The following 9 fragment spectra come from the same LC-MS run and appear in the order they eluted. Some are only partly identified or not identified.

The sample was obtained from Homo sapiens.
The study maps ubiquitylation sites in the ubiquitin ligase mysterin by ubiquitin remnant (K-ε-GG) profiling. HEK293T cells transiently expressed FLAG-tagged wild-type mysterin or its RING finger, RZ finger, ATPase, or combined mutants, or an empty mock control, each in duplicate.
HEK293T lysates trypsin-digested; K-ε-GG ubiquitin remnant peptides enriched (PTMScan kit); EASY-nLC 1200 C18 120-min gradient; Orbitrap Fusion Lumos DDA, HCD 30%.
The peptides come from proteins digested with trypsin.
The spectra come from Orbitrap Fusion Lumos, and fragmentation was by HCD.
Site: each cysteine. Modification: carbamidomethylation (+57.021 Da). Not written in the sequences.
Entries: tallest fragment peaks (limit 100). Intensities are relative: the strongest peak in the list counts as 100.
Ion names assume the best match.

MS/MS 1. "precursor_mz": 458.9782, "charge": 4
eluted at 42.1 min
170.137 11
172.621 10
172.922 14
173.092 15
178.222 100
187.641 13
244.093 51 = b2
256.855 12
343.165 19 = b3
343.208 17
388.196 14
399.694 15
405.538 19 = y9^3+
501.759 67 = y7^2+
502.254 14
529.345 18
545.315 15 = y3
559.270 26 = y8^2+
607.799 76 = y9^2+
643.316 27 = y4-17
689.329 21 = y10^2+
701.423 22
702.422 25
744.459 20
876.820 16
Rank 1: DQVIYPDGREDQK[GG]R [firm]
Mods: a diglycine remnant of ubiquitin on K13
Calculated mass: 1831.8813 Da
Precursor mass error: +1.3 ppm
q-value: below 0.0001
Protein's organism: Homo sapiens

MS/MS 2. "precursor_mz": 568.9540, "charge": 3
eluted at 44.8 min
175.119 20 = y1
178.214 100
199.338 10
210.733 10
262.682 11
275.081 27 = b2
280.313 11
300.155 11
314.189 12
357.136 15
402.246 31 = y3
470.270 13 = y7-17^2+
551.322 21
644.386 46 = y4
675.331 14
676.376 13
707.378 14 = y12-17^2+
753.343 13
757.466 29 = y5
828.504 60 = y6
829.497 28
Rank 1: NCQASTSQALK[GG]NIR [good]
Mods: a diglycine remnant of ubiquitin on K11
Calculated mass: 1703.8373 Da
Precursor mass error: +1.7 ppm
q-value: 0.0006
Protein's organism: Homo sapiens

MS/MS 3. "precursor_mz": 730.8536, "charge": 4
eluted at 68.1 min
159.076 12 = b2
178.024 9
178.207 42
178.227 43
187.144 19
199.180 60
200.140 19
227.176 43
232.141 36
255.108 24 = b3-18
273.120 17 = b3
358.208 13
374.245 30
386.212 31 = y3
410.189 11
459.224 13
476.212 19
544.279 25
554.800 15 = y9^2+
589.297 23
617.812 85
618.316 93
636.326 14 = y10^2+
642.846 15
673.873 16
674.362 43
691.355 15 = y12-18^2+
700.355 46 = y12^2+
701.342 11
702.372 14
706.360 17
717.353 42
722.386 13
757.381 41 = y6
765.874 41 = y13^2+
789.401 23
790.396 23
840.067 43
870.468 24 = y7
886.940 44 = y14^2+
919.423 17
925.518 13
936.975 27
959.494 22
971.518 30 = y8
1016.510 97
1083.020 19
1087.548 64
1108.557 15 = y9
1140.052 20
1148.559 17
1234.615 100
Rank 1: GTNIQENEYVK[GG]MGAYHTIELEPNR [good]
Mods: a diglycine remnant of ubiquitin on K11
Calculated mass: 2919.3821 Da
Precursor mass error: +1.1 ppm
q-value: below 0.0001
Protein's organism: Homo sapiens

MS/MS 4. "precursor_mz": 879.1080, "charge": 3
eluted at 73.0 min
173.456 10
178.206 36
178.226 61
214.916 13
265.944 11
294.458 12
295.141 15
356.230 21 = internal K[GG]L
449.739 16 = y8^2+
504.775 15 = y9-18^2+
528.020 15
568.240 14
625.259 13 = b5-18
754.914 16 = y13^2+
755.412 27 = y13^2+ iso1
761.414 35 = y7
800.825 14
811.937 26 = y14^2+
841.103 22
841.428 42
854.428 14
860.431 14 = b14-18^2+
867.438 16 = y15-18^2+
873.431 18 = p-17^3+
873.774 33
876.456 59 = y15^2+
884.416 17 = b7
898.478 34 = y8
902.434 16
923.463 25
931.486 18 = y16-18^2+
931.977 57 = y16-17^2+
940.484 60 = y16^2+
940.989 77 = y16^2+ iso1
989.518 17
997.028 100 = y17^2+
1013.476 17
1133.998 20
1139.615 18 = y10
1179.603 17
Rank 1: [Gln->pyro-Glu]-QDSSK[GG]LQENLQQLQHSTNQLAK [good]
Mods: cyclisation to pyroglutamate on the N-terminus and a diglycine remnant of ubiquitin on K5
Calculated mass: 2634.2998 Da
Precursor mass error: +0.9 ppm
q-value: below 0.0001
Protein's organism: Homo sapiens

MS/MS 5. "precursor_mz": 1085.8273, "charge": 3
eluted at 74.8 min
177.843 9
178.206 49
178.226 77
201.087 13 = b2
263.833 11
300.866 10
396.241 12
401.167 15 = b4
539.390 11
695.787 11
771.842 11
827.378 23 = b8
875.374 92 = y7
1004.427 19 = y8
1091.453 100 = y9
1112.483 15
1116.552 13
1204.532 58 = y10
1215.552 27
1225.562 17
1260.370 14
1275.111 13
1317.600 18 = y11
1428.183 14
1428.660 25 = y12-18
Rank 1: EAAEPLSEPK[GG]EDQEAAELLSEPEEESER [good]
Mods: a diglycine remnant of ubiquitin on K10
Calculated mass: 3254.4586 Da
Precursor mass error: +0.4 ppm
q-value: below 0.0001
Protein's organism: Homo sapiens

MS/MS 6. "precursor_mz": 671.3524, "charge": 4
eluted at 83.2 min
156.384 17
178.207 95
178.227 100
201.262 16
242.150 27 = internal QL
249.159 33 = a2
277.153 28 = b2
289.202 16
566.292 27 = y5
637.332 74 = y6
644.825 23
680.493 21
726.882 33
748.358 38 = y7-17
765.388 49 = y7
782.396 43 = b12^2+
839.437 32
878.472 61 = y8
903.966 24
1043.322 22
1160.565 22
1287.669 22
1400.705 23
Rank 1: LYGFK[GG]IHPMAYQLQLQAASNFK [good]
Mods: a diglycine remnant of ubiquitin on K5
Calculated mass: 2681.3788 Da
Precursor mass error: +0.6 ppm
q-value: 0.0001
Protein's organism: Homo sapiens

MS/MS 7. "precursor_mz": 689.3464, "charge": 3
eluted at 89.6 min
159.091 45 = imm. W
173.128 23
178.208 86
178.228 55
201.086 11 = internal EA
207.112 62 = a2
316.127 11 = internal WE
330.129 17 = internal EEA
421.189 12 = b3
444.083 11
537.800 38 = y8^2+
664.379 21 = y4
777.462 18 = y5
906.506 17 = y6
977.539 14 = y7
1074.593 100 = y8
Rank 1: SFWEEAELPAELFQK[GG]K [good]
Mods: a diglycine remnant of ubiquitin on K15
Calculated mass: 2065.0157 Da
Precursor mass error: +0.8 ppm
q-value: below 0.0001
Protein's organism: Homo sapiens

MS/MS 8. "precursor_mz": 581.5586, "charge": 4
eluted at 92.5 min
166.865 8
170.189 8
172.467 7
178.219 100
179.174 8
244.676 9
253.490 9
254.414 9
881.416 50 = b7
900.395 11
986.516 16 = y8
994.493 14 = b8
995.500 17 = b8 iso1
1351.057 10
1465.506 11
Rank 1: FRIDFSDIMVLGDINTK[GG]PK [tentative]; FRIDFSDIMVLGDINTKPK[GG] [speculative]
Localization is not certain.

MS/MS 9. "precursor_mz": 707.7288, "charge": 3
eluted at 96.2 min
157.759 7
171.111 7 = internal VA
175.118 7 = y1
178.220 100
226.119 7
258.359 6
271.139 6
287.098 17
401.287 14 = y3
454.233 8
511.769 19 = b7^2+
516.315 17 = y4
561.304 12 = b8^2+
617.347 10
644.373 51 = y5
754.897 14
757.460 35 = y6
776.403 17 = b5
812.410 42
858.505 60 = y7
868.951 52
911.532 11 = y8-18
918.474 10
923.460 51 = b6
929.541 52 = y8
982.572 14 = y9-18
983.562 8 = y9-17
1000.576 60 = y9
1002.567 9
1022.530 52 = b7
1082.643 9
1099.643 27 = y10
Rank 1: LK[GG]QEYFVVAATLQDIIR [firm]
Mods: a diglycine remnant of ubiquitin on K2
Calculated mass: 2120.1630 Da
Precursor mass error: +0.7 ppm
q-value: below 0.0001